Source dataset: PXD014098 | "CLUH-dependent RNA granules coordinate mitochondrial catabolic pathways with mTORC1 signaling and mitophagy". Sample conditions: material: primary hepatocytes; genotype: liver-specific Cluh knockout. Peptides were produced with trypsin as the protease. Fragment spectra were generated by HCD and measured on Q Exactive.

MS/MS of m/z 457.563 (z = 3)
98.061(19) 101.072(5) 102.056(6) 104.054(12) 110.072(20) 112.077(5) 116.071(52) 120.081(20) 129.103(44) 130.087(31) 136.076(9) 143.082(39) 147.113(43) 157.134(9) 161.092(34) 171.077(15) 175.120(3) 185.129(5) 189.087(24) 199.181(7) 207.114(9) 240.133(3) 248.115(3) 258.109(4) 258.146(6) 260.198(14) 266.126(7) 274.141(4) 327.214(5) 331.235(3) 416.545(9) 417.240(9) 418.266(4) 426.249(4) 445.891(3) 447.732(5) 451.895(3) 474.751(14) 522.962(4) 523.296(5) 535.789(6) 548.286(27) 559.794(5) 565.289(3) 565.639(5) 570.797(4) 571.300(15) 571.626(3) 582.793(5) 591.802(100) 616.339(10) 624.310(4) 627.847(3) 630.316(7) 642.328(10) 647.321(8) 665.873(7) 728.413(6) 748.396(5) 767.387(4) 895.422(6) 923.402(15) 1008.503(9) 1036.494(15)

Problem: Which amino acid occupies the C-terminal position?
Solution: The residue is lysine (K).

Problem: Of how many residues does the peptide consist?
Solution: It has 12 residues.

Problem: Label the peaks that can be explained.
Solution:
m/z 147.113: y1 +K
m/z 260.198: y2 +L
m/z 331.235: y3 +A
m/z 418.266: y4 +S
m/z 417.240: y7^2 +RMQ
m/z 474.751: y8^2 +D
m/z 548.286: y9^2 +F
m/z 591.802: y10^2 +S
m/z 642.328: y11^2 +T
m/z 189.087: b2 +ST
m/z 129.103: y1-H2O
m/z 130.087: y1-NH3
m/z 582.793: y10-H2O^2
m/z 171.077: b2-H2O
m/z 258.109: b3-H2O
m/z 161.092: a2
m/z 157.134: int AL-CO
m/z 185.129: int AL
m/z 101.072: immonium Q
m/z 104.054: immonium M
m/z 120.081: immonium F

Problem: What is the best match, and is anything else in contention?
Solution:
1. STSFDRMQSALK (0.99)

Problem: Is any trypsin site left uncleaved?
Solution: No cut occurred after R6, so the count is 1.